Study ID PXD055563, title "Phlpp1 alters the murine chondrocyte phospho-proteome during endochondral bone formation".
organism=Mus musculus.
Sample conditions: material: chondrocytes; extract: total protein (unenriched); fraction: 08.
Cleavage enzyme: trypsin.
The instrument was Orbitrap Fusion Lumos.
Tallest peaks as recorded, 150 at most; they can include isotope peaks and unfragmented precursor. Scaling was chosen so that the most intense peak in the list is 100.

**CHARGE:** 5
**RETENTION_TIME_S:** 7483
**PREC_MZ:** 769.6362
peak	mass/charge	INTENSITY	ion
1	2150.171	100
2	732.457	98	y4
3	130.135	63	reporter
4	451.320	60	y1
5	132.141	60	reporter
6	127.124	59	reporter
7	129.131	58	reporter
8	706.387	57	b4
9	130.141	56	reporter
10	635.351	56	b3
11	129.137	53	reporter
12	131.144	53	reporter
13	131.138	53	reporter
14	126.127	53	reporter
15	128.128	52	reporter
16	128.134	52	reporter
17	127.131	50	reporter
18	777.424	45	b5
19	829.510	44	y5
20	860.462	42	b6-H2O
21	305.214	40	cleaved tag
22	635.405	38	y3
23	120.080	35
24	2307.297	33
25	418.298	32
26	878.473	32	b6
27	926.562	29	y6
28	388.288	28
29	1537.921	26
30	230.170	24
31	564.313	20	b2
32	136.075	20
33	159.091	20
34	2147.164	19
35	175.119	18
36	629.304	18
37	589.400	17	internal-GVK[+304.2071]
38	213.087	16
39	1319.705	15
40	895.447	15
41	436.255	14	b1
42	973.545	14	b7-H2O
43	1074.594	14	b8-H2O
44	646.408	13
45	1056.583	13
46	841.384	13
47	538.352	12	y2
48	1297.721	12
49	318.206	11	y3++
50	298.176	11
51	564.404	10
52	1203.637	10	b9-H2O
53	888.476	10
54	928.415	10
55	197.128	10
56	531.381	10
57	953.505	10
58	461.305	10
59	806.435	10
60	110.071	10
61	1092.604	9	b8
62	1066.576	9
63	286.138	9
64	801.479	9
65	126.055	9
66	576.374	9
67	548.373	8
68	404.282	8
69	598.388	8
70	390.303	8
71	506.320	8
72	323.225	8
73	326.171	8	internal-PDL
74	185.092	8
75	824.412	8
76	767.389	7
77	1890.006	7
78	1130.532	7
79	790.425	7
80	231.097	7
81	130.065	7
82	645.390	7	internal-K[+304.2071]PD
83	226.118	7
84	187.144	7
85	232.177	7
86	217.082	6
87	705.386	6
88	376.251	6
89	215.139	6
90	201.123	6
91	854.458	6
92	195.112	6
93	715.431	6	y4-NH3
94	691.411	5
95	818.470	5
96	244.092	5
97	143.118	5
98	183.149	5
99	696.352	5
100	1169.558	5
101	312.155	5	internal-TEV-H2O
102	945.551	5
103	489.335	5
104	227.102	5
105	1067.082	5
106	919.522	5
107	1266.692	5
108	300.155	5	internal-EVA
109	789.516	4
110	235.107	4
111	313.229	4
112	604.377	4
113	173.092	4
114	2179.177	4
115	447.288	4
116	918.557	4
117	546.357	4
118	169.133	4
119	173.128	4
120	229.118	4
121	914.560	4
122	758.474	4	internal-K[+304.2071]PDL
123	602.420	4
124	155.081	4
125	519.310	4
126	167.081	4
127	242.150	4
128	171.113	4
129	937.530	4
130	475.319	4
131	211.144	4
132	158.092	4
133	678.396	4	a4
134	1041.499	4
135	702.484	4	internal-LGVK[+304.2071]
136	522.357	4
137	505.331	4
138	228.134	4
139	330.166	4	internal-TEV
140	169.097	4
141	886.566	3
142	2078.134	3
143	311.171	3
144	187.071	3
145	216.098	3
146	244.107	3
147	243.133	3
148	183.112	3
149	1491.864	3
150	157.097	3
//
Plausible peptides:
* [+304.2071]-MQAAATLTEVANGIESLGVK[+304.2071]PDLPPPPSK[+304.2071], probability 99%
Mods: a TMTpro tag on the N-terminus, a TMTpro tag on K20 and a TMTpro tag on K29
Explained intensity: 58%
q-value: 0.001
Organism: Mus musculus
Precursor neutral mass: 3843.145 Da
Residues the ladder does not order: L7-T8, E9-L23